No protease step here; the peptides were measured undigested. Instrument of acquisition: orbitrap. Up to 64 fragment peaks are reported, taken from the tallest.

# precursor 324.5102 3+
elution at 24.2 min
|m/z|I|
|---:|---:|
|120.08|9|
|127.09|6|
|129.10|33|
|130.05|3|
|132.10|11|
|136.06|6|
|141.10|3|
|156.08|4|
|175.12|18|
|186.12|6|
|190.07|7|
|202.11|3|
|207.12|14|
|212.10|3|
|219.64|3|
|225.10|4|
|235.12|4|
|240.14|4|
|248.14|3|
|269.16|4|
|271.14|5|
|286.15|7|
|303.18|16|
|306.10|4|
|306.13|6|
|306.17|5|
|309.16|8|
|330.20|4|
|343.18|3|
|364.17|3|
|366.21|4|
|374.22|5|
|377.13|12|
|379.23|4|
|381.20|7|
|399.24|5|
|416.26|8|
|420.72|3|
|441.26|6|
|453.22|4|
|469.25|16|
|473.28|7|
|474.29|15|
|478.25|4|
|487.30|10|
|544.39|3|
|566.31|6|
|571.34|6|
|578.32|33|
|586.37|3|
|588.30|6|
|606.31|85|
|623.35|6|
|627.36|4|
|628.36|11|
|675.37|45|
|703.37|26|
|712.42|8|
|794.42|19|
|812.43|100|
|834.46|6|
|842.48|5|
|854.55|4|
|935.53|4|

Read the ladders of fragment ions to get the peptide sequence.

For precursor m/z 324.5102 and charge 3+: neutral mass 970.509 Da.

y fragments, read from the C-terminus, starting with one water and one proton (19.018):
y1 132.10: +113.08 = L/I
y2 269.16: +137.06 = H
y3 366.21: +97.05 = P
y ion 834.46: +468.25 = an open gap
From the last y ion to the whole peptide (MH+): 137.06 = H

b ladder, read from the N-terminal end, beginning with a proton (1.007):
b2 225.10: +224.09 = tentatively H + S, order unknown
b3 381.20: +156.10 = R
b4 478.25: +97.05 = P
b5 606.31: +128.06 = Q
b6 703.37: +97.06 = P
(MH+ - H2O) less the final b ion: 250.14 = tentatively H + L/I, order unknown

b 225.10 plus y 834.46 differs from the neutral mass plus two protons by 87.04 = S

The peptide in the match is HSRPQPHI, at 970.510 Da by calculation. Telling L from I takes more than these masses.

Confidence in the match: 99%
Identified fragments:
132.10 → y1
225.10 → b2
269.16 → y2
343.18 → b6-H2O 2+
364.17 → b3-NH3
366.21 → y3
374.22 → y6 2+
381.20 → b3
420.72 → b7 2+
469.25 → internal-SRPQ
478.25 → b4
578.32 → a5
588.30 → b5-H2O
606.31 → b5
675.37 → a6
703.37 → b6
834.46 → y7
Likely co-fragmented peptide: NVKGPGLQR (3+, m/z 323.53): y1 175.12, y2 303.18, b4 399.24, y3 416.26, y4 473.28, y6 627.36